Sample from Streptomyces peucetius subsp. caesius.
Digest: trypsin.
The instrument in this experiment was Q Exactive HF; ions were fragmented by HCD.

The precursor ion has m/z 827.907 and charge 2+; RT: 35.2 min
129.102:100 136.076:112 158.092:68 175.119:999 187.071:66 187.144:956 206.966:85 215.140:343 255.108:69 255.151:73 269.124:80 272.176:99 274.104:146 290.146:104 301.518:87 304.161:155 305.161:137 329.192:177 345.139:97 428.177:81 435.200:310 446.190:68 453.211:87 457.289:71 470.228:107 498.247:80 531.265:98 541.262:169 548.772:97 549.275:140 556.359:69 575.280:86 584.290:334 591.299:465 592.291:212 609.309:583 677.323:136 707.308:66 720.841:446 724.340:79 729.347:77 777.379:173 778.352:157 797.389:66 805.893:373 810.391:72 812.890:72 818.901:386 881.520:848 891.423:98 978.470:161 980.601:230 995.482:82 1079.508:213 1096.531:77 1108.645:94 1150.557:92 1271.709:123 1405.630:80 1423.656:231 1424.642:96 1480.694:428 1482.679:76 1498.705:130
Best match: TLSGEATSLADYRDR (confident)
Theoretical neutral mass: 1653.7958 Da; Explained intensity: 68%; Bonds covered: 10 of 14; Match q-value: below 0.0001; Measured neutral mass: 1653.799 Da
Annotated peaks:
129.102 100 ?
136.076 112 Y immonium
158.092 68 y1-NH3
175.119 999 y1
187.071 66 internal-GE
187.144 956 a2
206.966 85 ?
215.140 343 b2
255.108 69 ?
255.151 73 ?
269.124 80 ?
272.176 99 ?
274.104 146 internal-SGE
290.146 104 y2
301.518 87 ?
304.161 155 ?
305.161 137 ?
329.192 177 ?
345.139 97 internal-SGEA
428.177 81 ?
435.200 310 internal-DYR
446.190 68 ?
453.211 87 ?
457.289 71 ?
470.228 107 b5-H2O
498.247 80 y8++
531.265 98 ?
541.262 169 b6-H2O
548.772 97 y9++
549.275 140 ?
556.359 69 ?
575.280 86 y10-H2O++
584.290 334 y10++
591.299 465 y4-H2O
592.291 212 y4-NH3
609.309 583 y4
677.323 136 y12++
707.308 66 y5-NH3
720.841 446 y13++
724.340 79 y5
729.347 77 b8-H2O
777.379 173 y14++
778.352 157 y6-NH3
797.389 66 ?
805.893 373 ?
810.391 72 ?
812.890 72 ?
818.901 386 precursor-H2O++
881.520 848 ?
891.423 98 y7-NH3
978.470 161 y8-NH3
980.601 230 ?
995.482 82 y8
1079.508 213 y9-NH3
1096.531 77 y9
1108.645 94 ?
1150.557 92 y10-NH3
1271.709 123 ?
1405.630 80 ?
1423.656 231 y13-NH3
1424.642 96 ?
1480.694 428 b14
1482.679 76 ?
1498.705 130 ?